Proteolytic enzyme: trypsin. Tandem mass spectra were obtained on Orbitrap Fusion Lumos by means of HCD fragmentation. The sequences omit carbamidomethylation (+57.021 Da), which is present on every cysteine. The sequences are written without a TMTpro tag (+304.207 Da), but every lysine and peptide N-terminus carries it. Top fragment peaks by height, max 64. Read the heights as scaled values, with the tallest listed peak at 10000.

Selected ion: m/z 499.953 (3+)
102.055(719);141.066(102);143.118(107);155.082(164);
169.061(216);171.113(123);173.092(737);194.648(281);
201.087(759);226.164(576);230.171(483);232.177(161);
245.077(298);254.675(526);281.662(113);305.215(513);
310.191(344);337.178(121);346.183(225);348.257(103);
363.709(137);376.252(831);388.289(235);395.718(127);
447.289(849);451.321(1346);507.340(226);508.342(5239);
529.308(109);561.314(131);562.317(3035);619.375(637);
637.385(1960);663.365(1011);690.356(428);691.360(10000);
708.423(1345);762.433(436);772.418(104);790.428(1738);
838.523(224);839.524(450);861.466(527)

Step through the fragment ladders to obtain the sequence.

Precursor m/z 499.953 at 3+ works out to 1496.837 Da neutral mass.

y series, read from the C-terminus, starting from water plus a proton (19.018):
y1 451.321: +432.303 = K(+304.21)
y2 508.342: +57.021 = G
y3 637.385: +129.043 = E
y4 708.423: +71.038 = A
Last y ion to whole peptide (MH+): 789.42 = a gap (residues unknown)

The b-ion series, read from the N-terminus, with a start of 1.007 (one proton):
b1 376.252: +375.245 = A with the terminal +304.21
b2 447.289: +71.037 = A
b3 562.317: +115.028 = D
b4 691.360: +129.043 = E
b5 790.428: +99.068 = V
b6 861.466: +71.038 = A
The last b ion falls 618.37 short of MH+ minus water, which corresponds to a gap (could be K(+304.21) + W, in either order)

The peptide that matches is AADEVAEGK, with a calculated mass of 1496.833 Da.

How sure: 99%
Peaks accounted for:
mz,ion
102.06,immonium E
143.12,VA-CO internal
171.11,VA internal
173.09,AE-CO internal
201.09,AE internal
226.16,y1++
245.08,DE internal
254.68,y2++
305.22,intact tag
310.19,y3-H2O++
348.26,a1
376.25,b1
447.29,b2
451.32,y1
508.34,y2
562.32,b3
619.38,y3-H2O
637.39,y3
663.37,a4
691.36,b4
708.42,y4
762.43,a5
772.42,b5-H2O
790.43,b5
861.47,b6